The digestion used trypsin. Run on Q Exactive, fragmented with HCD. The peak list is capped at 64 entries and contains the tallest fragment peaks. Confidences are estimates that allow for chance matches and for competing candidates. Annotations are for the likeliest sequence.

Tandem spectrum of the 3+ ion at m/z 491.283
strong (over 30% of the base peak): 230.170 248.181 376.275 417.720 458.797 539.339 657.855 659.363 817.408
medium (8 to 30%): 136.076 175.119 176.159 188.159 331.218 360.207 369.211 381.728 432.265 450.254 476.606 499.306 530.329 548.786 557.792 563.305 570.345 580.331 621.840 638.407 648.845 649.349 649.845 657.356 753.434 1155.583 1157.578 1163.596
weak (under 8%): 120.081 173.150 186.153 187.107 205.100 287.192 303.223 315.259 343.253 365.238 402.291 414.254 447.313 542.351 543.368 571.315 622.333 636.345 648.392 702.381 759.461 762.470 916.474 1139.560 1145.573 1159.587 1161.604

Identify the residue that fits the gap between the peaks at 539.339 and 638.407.
For a gap of 99.068, the match is valine (V), with residue mass 99.068.

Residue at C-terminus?
The residue is lysine (K).

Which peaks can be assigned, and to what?
y1 376.275
y2 539.339
y3 638.407
y4 753.434
y7(2+) 571.315
b1 331.218
b2 432.265
b3 563.305
b4(2+) 360.207
b5(2+) 417.720
b7(2+) 548.786
b2-18 414.254
b4-17 702.381
b5-17 817.408
b6-17 916.474
a1 303.223
imm Y 136.076
whole tag 230.170

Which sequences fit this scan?
[TMT6plex]-TTMRDVYK[TMT6plex]
Estimated confidence: confident, 99%
Lower-ranked matches: nothing close

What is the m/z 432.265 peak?
The peak at m/z 432.265 is the ion b2, which here means the first 2 residues (TT), charge 1+.

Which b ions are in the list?
b1, b2, b3, b4, b5 and b7.

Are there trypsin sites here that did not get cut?
1 in total, after R4.